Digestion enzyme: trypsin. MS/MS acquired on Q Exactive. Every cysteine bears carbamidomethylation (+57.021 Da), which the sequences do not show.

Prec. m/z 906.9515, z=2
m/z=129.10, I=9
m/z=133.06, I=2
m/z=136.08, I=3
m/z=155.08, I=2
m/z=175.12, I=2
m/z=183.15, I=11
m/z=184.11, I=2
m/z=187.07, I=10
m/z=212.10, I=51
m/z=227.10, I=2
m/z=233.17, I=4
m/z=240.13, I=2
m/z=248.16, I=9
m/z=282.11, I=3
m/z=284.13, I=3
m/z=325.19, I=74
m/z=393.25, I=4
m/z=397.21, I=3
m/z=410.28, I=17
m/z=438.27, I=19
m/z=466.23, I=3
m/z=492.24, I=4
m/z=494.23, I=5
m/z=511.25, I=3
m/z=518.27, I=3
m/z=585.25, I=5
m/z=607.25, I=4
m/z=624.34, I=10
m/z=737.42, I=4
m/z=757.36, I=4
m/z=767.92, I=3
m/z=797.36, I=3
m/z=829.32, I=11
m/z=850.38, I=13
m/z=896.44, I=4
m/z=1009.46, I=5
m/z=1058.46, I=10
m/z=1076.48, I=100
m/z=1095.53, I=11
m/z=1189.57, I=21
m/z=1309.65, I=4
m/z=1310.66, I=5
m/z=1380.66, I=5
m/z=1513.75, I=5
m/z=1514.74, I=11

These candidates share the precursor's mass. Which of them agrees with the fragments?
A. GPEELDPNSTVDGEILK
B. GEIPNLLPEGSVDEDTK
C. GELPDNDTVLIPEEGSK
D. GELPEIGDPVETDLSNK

GEIPNLLPEGSVDEDTK (B).

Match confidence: confident, 99%
Explained peaks: 129.10 is y1-H2O, 184.11 is internal-PN-CO, 187.07 is b2, 212.10 is internal-PN, 227.10 is internal-PE, 248.16 is y2, 284.13 is internal-PEG, 325.19 is internal-IPN, 397.21 is b4, 438.27 is internal-IPNL, 492.24 is y4, 494.23 is b5-NH3, 511.25 is b5, 585.25 is internal-PEGSVD, 607.25 is y5, 624.34 is b6, 737.42 is b7, 757.36 is y14++, 850.38 is y8, 1058.46 is y10-H2O, 1076.48 is y10, 1189.57 is y11, 1513.75 is y14